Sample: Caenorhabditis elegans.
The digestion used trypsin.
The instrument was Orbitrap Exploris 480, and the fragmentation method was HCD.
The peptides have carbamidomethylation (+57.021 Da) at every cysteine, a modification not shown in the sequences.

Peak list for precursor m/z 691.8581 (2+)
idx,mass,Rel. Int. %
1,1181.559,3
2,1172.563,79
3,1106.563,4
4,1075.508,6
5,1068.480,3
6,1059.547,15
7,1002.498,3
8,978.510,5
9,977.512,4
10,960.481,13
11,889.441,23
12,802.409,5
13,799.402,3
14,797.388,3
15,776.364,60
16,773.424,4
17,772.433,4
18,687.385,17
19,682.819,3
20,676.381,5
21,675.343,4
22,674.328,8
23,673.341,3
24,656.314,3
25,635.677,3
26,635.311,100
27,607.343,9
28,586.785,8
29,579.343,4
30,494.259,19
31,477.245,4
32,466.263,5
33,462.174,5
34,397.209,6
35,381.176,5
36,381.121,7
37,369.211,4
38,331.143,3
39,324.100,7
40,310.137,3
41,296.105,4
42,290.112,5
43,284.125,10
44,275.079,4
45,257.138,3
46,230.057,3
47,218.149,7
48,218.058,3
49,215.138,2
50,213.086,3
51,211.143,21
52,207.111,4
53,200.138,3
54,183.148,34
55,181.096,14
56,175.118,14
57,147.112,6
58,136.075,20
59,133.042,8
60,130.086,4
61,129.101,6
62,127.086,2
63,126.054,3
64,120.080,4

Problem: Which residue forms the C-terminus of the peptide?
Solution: R, that is, arginine.

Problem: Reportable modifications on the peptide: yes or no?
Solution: No, nothing to report.

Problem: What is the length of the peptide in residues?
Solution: The peptide is 13 residues long.

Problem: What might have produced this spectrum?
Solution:
* LPPDAIPGNFADR: confident

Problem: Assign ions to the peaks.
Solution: {"120.080": "imm. F", "175.118": "y1", "183.148": "a2", "211.143": "b2", "213.086": "int(PD)", "284.125": "int(PDA)", "310.137": "int(PPD)", "381.176": "int(PPDA)", "397.209": "int(PDAI)", "466.263": "a5", "494.259": "b5", "579.343": "a6", "586.785": "y11 2+", "607.343": "b6", "635.311": "y12 2+", "776.364": "y7", "889.441": "y8", "960.481": "y9", "1075.508": "y10", "1172.563": "y11"}

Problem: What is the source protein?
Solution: Fatty acid synthase (fasn-1, P91871), residues 1673 to 1685.